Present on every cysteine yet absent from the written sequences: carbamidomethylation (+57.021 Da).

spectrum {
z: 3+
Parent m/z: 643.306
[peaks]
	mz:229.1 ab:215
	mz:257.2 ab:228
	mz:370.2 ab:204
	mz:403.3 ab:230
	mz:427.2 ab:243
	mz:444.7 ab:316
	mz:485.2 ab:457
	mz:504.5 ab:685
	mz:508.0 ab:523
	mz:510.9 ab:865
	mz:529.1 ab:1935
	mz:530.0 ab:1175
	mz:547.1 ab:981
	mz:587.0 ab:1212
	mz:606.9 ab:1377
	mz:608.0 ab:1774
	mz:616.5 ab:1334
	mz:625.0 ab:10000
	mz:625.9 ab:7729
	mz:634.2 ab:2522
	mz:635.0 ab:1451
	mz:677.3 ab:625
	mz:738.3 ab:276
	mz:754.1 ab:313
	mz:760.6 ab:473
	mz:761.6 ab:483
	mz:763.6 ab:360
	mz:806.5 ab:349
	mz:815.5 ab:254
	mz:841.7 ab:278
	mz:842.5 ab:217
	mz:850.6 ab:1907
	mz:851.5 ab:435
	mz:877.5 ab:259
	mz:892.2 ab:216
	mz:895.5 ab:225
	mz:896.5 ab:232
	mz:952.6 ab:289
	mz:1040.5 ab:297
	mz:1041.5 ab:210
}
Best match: LDPTSYEAYQQQTQQK [0.99]
Formula: C83H126N22O31
Share of listed intensity explained: 14%
Cleavages seen: 9 of 15
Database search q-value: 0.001
From protein: Casein kinase I homolog 2 (YCK2, P23292)
Protein positions: 466-481
Order taken from the database: L1-D2, P3-T4, S5-Y6, Q14-K16
Labelled peaks: 229.1 is b2, 403.3 is y3, 427.2 is b4, 504.5 is y4, 677.3 is b6, 760.6 is y6, 763.6 is b13²⁺, 806.5 is b7, 850.6 is y14²⁺, 877.5 is b8, 1040.5 is b9, 1041.5 is b9 13C

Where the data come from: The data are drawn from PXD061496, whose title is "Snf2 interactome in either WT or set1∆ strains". The sample material stems from Saccharomyces cerevisiae. Recorded for this sample: material: Snf2-GFP affinity purification; extract: GFP nanobody pull-down, in-gel trypsin digest. Proteins were proteolysed with trypsin. Spectra were acquired on Orbitrap Fusion. Fragment m/z values are accurate only to about 0.5.